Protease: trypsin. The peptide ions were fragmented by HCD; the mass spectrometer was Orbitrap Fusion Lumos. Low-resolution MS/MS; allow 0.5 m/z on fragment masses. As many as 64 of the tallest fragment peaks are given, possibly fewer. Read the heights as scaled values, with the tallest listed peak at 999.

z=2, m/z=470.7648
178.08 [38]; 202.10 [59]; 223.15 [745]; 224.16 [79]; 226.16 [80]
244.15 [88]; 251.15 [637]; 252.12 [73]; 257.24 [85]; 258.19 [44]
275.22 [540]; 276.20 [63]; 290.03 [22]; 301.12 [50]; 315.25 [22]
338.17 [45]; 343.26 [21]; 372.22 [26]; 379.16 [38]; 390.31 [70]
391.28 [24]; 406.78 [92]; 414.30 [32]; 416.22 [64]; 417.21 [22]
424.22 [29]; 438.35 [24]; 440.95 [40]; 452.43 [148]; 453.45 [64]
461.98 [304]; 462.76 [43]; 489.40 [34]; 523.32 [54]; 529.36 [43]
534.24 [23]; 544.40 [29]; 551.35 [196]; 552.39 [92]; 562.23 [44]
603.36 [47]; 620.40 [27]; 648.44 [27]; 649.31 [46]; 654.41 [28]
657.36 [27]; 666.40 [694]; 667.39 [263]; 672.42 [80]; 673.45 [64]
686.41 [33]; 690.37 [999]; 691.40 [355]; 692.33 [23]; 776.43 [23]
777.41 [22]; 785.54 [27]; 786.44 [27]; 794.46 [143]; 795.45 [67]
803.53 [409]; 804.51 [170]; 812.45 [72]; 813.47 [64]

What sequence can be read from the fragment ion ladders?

In neutral form, the 2+ precursor at m/z 470.7648 has a mass of 939.515 Da.

y ladder as read from the C-terminus, with water plus a proton (19.018) as the base:
y2 275.22: +256.20 = a mass that would fit K/Q + K/Q
y3 390.31: +115.09 = D
y4 489.40: +99.09 = V
y5 603.36: +113.96 = N
y6 690.37: +87.01 = S
y7 803.53: +113.16 = L/I
Remainder from the last y ion to MH+: 136.99 = H

b ladder, starting at 1.007 for a proton, read from the N-terminus:
b2 251.15: +250.14 = perhaps C + F, or C + M(+15.99), or H + L/I, or S + Y (order unknown)
b3 338.17: +87.02 = S
b4 452.43: +114.26 = N
b5 551.35: +98.92 = V
b6 666.40: +115.05 = D
b7 794.46: +128.06 = K/Q
From the last b ion up to MH+ less water: 128.05 = K/Q

Peptide: HISNVDKK | calculated mass: 939.514 Da. Telling L from I or K from Q takes more than these masses.

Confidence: 0.99
Peak labels:
a2: 223.15
b2: 251.15
y2-H2O: 257.24
y2: 275.22
b3: 338.17
y3: 390.31
y3 M+1: 391.28
b4: 452.43
precursor-H2O^2+: 461.98
y4: 489.40
a5: 523.32
b5-NH3: 534.24
b5: 551.35
b5 M+1: 552.39
y5: 603.36
b6-H2O: 648.44
b6-NH3: 649.31
b6: 666.40
b6 M+1: 667.39
y6-H2O: 672.42
y6: 690.37
y6 M+1: 691.40
b7-H2O: 776.43
y7-H2O: 785.54
y7-NH3: 786.44
b7: 794.46
b7 M+1: 795.45
y7: 803.53
y7 M+1: 804.51